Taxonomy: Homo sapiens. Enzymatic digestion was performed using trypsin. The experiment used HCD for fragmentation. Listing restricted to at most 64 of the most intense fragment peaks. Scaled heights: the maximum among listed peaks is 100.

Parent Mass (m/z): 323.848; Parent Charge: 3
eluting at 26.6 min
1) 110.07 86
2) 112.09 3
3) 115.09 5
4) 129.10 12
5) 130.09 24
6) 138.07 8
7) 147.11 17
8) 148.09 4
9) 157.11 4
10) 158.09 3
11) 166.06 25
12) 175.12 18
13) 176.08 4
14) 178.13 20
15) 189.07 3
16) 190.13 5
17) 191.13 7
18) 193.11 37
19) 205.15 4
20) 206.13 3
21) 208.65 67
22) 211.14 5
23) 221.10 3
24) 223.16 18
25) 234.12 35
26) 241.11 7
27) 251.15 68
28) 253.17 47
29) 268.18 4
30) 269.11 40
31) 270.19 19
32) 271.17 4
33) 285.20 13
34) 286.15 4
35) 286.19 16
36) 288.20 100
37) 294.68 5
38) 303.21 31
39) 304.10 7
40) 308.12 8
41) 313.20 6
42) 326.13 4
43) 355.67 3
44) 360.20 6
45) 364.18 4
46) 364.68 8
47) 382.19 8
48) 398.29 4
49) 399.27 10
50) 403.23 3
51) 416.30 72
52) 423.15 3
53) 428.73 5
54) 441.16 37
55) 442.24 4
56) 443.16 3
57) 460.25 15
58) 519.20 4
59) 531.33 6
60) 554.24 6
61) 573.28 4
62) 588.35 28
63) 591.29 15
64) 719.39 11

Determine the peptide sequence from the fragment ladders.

The precursor ion at m/z 323.848 carries charge 3+, so its neutral mass is 968.522 Da.

In the y series, reading runs from the C-terminus and begins at water plus a proton (19.018):
y1 147.11: +128.09 = K
y2 303.21: +156.10 = R
y3 416.30: +113.09 = L/I
y4 531.33: +115.03 = D
y5 588.35: +57.02 = G
y6 719.39: +131.04 = M
From the last y ion to the intact peptide (MH+): 250.14 = a gap, perhaps H + L/I

In the b series, reading runs from the N-terminus and begins at a proton (1.007):
b2 251.15: +250.14 = a gap, perhaps H + L/I
b3 382.19: +131.04 = M
b5 554.24: +172.05 = a gap, perhaps D + G
What is left from the last b ion to MH+ less water: 397.28 = an unresolved gap

So far the sequence reads [250.14 Da]MGDLRK, with masses in place of the unread parts. L is written for L/I.

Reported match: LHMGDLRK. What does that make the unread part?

250.14 = LH (calculated 250.143)
Whole peptide: calculated 968.523 Da, measured 968.522.

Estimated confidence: near certain
Ions assigned:
* 147.11 = y1
* 303.21 = y2
* 416.30 = y3
* 208.65 = y3++
* 531.33 = y4
* 588.35 = y5
* 294.68 = y5++
* 719.39 = y6
* 360.20 = y6++
* 428.73 = y7++
* 286.15 = y7+++
* 251.15 = b2
* 382.19 = b3
* 554.24 = b5
* 129.10 = y1-H2O
* 130.09 = y1-NH3
* 285.20 = y2-H2O
* 286.19 = y2-NH3
* 398.29 = y3-H2O
* 399.27 = y3-NH3
* 364.18 = b3-H2O
* 223.16 = a2
* 189.07 = internal-MG
* 241.11 = internal-HM-CO
* 269.11 = internal-HM
* 270.19 = internal-LR
* 304.10 = internal-MGD
* 326.13 = internal-HMG
* 441.16 = internal-HMGD
* 442.24 = internal-GDLR
* 110.07 = immonium H
* 112.09 = immonium R-NH3